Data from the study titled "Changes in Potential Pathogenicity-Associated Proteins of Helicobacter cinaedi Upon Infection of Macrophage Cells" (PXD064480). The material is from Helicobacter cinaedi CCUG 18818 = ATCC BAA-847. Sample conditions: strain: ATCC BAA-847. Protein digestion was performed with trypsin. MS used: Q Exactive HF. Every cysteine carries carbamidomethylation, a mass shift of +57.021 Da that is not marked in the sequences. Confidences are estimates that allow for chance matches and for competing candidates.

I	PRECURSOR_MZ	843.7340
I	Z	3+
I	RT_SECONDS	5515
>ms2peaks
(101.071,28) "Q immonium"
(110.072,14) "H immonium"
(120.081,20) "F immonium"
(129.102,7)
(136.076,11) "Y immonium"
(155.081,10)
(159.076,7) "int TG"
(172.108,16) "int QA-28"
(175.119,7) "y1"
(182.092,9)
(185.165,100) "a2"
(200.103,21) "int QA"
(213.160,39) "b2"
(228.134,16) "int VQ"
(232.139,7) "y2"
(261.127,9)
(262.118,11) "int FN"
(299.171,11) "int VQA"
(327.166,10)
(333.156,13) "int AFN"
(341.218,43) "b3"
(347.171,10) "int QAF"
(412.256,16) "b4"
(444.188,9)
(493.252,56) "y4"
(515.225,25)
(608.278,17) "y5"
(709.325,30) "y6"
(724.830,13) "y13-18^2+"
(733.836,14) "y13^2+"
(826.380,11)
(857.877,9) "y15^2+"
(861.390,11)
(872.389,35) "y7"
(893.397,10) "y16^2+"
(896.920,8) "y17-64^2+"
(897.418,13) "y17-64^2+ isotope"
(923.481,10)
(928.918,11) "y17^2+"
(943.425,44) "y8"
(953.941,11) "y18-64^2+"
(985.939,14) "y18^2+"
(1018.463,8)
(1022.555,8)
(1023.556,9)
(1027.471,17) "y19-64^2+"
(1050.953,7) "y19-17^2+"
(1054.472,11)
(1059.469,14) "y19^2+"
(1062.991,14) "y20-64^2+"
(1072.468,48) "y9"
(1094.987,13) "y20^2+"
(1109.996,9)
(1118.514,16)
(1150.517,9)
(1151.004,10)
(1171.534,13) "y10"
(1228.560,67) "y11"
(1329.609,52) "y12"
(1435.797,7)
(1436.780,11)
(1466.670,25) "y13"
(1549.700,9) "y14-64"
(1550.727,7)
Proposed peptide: LVQAFNAATM(ox)HTGVEAYTDNFGR
ID confidence: firm
Chemical formula: C110H165N31O36S
Calculated mass: 2528.1754 Da
Share of listed intensity explained: 82%
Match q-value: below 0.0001
Observed mass: 2528.180 Da